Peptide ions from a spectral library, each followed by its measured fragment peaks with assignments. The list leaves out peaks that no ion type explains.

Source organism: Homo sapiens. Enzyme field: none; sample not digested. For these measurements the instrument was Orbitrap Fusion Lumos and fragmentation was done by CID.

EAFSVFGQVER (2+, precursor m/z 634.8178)
735.3790/999 y6
588.3105/480 y5
516.2452/335 b5-H2O
921.4792/163 y8
663.3150/128 b6-H2O
834.4485/119 y7
403.2299/106 y3
534.2534/89 b5
534.7756/85 y9^2
681.3251/76 b6
531.2889/60 y4
304.1617/57 y2
947.4624/47 b9-H2O
417.1759/42 b4-H2O
1094.5189/33 b10
965.4817/31 b9
720.3340/30 b7-H2O
1068.5464/28 y9
330.1441/27 b3-H2O
866.4056/25 b8
348.1549/22 b3
525.7695/20 y9-H2O^2
506.2593/20 a5
1076.5072/19 b10-H2O
Est. probability: 99%

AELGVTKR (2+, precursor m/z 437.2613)
337.2209/999 y6^2
560.3510/543 y5
673.4348/385 y6
201.0868/230 b2
404.2607/217 y3
173.0919/156 a2
503.3297/109 y4
175.1186/78 y1
401.7424/70 y7^2
392.7371/64 y7-H2O^2
Est. probability: 99%

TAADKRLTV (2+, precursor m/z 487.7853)
401.7423/999 y7^2
616.4150/968 y5
802.4786/663 y7
308.7098/526 y5^2
731.4400/506 y6
437.2608/444 y8^2
359.1558/390 b4
173.0918/367 b2
756.4293/279 b7
479.2739/146 precursor-NH3^2
Est. probability: 99%

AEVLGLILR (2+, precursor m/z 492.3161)
571.3920/999 y5
401.2865/853 y3
565.3334/599 b6-H2O
684.4764/338 y6
288.2025/280 y2
395.2283/273 b4-H2O
452.2501/240 b5-H2O
678.4183/187 b7-H2O
300.1551/143 b3
791.5040/106 b8-H2O
413.2394/101 b4
514.3708/96 y4
175.1188/72 y1
282.1444/69 b3-H2O
342.7413/67 y6^2
783.5452/66 y7
583.3454/50 b6
696.4318/47 b7
Est. probability: 85%
Other possibilities: EAVLGLILR: 15%

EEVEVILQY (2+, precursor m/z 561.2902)
699.3556/999 b6
423.2232/857 y3
940.5000/208 b8
536.3066/193 y4
586.2722/174 b5
812.4367/85 b7
242.1494/84 int. LQ
182.0809/71 y1
568.2614/46 b5-H2O
681.3463/40 b6-H2O
310.1390/38 y2
635.3779/35 y5
469.1917/33 b4-H2O
487.2022/27 b4
293.1125/26 y2-NH3
Est. probability: 99%

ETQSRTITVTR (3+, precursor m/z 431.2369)
476.2822/999 y4
399.7083/296 b7-H2O^2
467.2769/135 y8^2
375.2347/130 y3
685.3262/128 b6-H2O
450.2322/99 b8-H2O^2
238.6448/93 y4^2
276.1664/72 y2
531.3064/68 y9^2
798.4102/67 b7-H2O
343.1662/59 b6-H2O^2
408.7133/51 b7^2
458.2719/46 y4-H2O
589.3666/41 y5
584.2783/30 b5-H2O
341.1451/26 b3-H2O
Est. probability: 99%